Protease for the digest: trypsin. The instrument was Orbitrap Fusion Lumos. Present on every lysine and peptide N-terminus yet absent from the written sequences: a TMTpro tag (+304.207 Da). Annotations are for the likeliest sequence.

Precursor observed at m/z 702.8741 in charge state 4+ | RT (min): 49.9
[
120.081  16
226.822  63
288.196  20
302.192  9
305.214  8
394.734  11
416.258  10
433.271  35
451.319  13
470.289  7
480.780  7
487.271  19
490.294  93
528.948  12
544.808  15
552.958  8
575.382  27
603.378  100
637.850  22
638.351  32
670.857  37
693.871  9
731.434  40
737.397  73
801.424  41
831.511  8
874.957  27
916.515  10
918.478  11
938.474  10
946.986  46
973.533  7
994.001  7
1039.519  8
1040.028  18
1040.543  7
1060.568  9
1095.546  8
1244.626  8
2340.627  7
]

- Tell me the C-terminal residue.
  R (arginine).

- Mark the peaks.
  [(831.511, "y(4)"), (416.258, "y(4)^2"), (480.780, "y(5)^2 +E"), (544.808, "y(6)^2 +Q"), (637.850, "y(7)^2 +W"), (737.397, "y(9)^2 +AQ"), (801.424, "y(10)^2 +Q"), (874.957, "y(11)^2 +F"), (918.478, "y(12)^2 +S"), (946.986, "y(13)^2 +G"), (1039.519, "y(15)^2 +GQ"), (433.271, "b(1) +Q"), (490.294, "b(2) +G"), (603.378, "b(3) +I"), (731.434, "b(4) +Q"), (916.515, "b(6) +GQ"), (973.533, "b(7) +G"), (1060.568, "b(8) +S"), (938.474, "y(13)-17^2"), (575.382, "a(3)"), (120.081, "immonium F"), (305.214, "cleaved tag"), (638.351, "y(7)^2 13C"), (1040.028, "y(15)^2 13C")]

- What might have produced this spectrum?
    QGIQGQGSFQAQWQESHKR	0.99

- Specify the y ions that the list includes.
  y4, y5, y6, y7, y9, y10, y11, y12, y13 and y15.

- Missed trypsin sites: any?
  Cleavage was missed after K18, for a total of 1.

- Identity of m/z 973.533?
  The identity of the m/z 973.533 peak is b(7): the first 7 residues (QGIQGQG), charge 1+.

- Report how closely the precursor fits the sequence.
  Taking 702.8751 as the calculated m/z, the error equals -1.4 ppm.